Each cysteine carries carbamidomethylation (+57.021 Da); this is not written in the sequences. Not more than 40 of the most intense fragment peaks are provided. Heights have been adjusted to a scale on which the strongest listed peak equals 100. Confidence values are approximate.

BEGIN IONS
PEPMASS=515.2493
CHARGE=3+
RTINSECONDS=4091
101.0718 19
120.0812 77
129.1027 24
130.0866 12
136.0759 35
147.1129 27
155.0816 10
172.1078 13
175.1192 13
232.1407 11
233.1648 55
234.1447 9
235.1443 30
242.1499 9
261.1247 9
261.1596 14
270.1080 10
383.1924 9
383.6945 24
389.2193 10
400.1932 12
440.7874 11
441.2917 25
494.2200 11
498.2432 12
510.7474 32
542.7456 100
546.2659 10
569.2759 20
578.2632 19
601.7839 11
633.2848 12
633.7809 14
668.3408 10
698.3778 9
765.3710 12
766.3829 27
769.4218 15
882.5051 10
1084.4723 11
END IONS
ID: FLQAPGDM(+15.99)VAHEGR, probability 0.55; or FLQAP(+15.99)GDMVAHEGR, probability 0.40
Protein match: Myopalladin (MYPN, Q86TC9)
Neutral mass: 1542.726 Da
Annotation, assuming the first: 175.12 y(1) | 232.14 y(2) | 498.24 y(4) | 569.28 y(5) | 668.34 y(6) | 494.22 y(9)++ | 1084.47 y(10) | 542.75 y(10)++ | 578.26 y(11)++ | 261.16 b(2) | 389.22 b(3) | 510.75 y(10)-CH4SO++ | 546.27 y(11)-CH4SO++ | 633.28 y(12)-H2O++ | 633.78 y(12)-NH3++ | 233.16 a(2) | 155.08 internal-PG | 242.15 internal-LQ | 270.11 internal-PGD | 101.07 immonium Q | 120.08 immonium F

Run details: The sample originates from Homo sapiens. Recorded for this sample: run type: pooled QC; method: Q Exactive HF-X, label-free data-dependent acquisition, unfractionated. Peptides were produced with trypsin as the protease. The technique used to fragment the peptides was HCD.